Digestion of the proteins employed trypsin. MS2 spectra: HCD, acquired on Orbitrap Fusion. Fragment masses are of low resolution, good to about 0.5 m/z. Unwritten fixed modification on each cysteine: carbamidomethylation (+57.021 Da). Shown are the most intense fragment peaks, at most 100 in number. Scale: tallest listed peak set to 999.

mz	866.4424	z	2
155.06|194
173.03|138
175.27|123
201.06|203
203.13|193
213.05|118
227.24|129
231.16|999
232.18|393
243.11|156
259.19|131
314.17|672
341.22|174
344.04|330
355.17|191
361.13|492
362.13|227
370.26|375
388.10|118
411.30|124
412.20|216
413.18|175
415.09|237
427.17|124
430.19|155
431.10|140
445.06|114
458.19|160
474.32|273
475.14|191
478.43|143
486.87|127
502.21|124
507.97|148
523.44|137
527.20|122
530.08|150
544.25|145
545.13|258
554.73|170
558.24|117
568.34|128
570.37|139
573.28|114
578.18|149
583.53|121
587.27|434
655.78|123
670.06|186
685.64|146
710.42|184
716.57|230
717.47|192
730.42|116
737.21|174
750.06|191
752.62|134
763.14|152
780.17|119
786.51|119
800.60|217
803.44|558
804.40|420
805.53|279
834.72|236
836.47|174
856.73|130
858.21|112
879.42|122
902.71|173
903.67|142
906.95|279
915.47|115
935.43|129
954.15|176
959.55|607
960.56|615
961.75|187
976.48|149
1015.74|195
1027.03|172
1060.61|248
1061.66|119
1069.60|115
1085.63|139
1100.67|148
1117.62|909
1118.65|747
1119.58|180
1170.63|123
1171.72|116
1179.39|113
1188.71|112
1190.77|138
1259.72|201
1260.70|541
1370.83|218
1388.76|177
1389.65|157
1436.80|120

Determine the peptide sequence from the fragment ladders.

For the precursor at m/z 866.4424 in charge state 2+, the neutral mass is 1730.870 Da.

Beginning at water plus a proton (19.018), read the y ions from the C-terminus:
y1 175.27: +156.25 = R
y2 232.18: +56.91 = G
y3 361.13: +128.95 = E
y4 474.32: +113.19 = L/I
y5 587.27: +112.95 = L/I
y6 716.57: +129.30 = E
y7 803.44: +86.87 = S
y ion 959.55: +156.11 = a gap, perhaps R, or G + V
y ion 1060.61: +101.06 = T
y ion 1117.62: +57.01 = G
y ion 1188.71: +71.09 = A
y ion 1259.72: +71.01 = A
y ion 1388.76: +129.04 = E
MH+ minus the last y ion: 343.12 = an unresolved gap

Stepping through the b ions from the N-terminus, beginning from a proton (1.007):
b2 231.16: +230.15 = a gap, perhaps D + D, or E + T, or M + V
b3 344.04: +112.88 = L/I
b5 544.25: +200.21 = a gap, perhaps A + E, or L/I + S, or T + V

Sequence with mass gaps: (230.15 Da)LEAAGT(156.11 Da)SELLEGR. L = Leu or Ile.

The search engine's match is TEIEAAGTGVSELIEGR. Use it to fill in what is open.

Gap 230.15 -> TE (230.090)
Gap 156.11 -> GV (156.090)
Peptide mass: 1730.869 Da (calculated).

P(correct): 0.99
Assigned peaks:
y1: 175.27
a2: 203.13
b2-18: 213.05
b2: 231.16
y2: 232.18
b3: 344.04
y3: 361.13
y4: 474.32
b5: 544.25
y5-17: 570.37
y5: 587.27
y6: 716.57
y7: 803.44
y9: 959.55
y10: 1060.61
y10 13C: 1061.66
y11: 1117.62
y11 13C: 1118.65
y12-18: 1170.63
y12: 1188.71
y13: 1259.72
y14: 1388.76
y14 13C: 1389.65